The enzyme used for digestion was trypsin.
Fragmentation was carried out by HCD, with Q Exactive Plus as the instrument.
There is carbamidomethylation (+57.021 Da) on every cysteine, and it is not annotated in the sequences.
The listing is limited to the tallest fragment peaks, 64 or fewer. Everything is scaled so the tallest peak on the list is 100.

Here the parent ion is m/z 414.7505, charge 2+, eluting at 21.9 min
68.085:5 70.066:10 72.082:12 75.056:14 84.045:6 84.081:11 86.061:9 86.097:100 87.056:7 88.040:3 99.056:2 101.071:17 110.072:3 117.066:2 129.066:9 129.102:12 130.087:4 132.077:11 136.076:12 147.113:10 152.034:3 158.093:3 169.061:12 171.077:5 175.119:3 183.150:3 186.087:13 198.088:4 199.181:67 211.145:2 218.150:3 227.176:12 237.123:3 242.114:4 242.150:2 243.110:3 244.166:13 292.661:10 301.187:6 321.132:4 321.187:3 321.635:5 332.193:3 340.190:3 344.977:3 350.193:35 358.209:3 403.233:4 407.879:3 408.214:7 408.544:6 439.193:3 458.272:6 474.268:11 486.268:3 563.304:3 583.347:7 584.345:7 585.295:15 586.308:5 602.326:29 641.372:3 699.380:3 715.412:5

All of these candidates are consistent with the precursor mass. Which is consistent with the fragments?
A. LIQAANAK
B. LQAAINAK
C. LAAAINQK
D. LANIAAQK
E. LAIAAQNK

LIQAANAK, listed as A.

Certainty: secure
Fragment annotation: Imm-L/I (86.097); a2 (199.181); y6 (602.326); Imm-Q (101.071); y6-NH3 (585.295); AN internal (186.087); b2 (227.176); y1-H2O (129.102); Imm-K-NH3 (84.081); y5 (474.268); y1 (147.113); Imm-N (87.056); Imm-Q-NH3 (84.045); y7 (715.412); y1-NH3 (130.087); y4 (403.233); y2 (218.150); y3 (332.193); y7(2+) (358.209); AN-CO internal (158.093); IQ internal (242.150)